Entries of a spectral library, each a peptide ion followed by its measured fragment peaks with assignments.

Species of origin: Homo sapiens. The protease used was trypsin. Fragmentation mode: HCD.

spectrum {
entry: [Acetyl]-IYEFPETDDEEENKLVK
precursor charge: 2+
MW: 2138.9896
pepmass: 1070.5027
102.055;0.023 [immonium E]
120.081;0.085 [immonium F]
129.102;0.098 [y1-H2O]
130.086;0.020 [y1-NH3]
136.075;1.000 [immonium Y]
147.113;0.093 [y1]
175.119;0.021
180.596;0.017
183.149;0.025
199.107;0.056 [PE-CO internal]
211.142;0.024
227.103;0.099 [PE internal]
246.181;0.023 [y2]
265.118;0.103 [YE-CO internal]
276.085;0.024
293.112;0.786 [YE internal]
319.164;0.644 [b2]
328.147;0.020 [PET internal]
359.261;0.021 [y3]
420.208;0.025 [a3]
448.207;0.365 [b3]
558.205;0.032 [PETDD internal]
601.396;0.022 [y5]
687.268;0.018
738.564;0.020
773.360;0.095 [y13^2]
846.896;0.061 [y14^2]
942.431;0.023
988.536;0.025 [y8]
1081.247;0.018
1187.449;0.022
1218.568;0.032 [y10]
1282.509;0.028
1300.546;0.036
1319.595;0.063
1357.090;0.020
1399.599;0.025
1449.679;0.020
1545.716;0.224 [y13]
1547.702;0.023
}
Confidence: firm, 99%

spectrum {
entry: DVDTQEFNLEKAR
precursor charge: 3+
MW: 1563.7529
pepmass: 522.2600
120.082;0.102 [immonium F]
127.087;0.063
142.087;0.062
167.056;0.050
169.098;0.059
173.093;0.087
175.120;0.090 [y1]
187.109;1.000 [a2]
189.088;0.065
199.072;0.070
215.104;0.174 [b2]
230.115;0.055 [TQ internal]
246.157;0.054 [y2]
286.177;0.067
299.062;0.115
300.064;0.125
301.060;0.208
327.131;0.063
374.251;0.091 [y3]
416.263;0.052
417.034;0.056
474.185;0.056 [DTQE internal]
503.296;0.111 [y4]
503.773;0.073 [y8^2]
531.290;0.063
558.796;0.088 [y9-H2O^2]
559.290;0.155 [y9-NH3^2]
567.805;0.072 [y9^2]
616.379;0.087 [y5]
618.323;0.153 [y10^2]
646.318;0.188
658.327;0.050
666.832;0.107 [y11-H2O^2]
667.333;0.125 [y11-NH3^2]
675.838;0.345 [y11^2]
730.426;0.129 [y6]
759.401;0.111
872.492;0.058
877.492;0.219 [y7]
1006.535;0.184 [y8]
}
Confidence: firm, 99%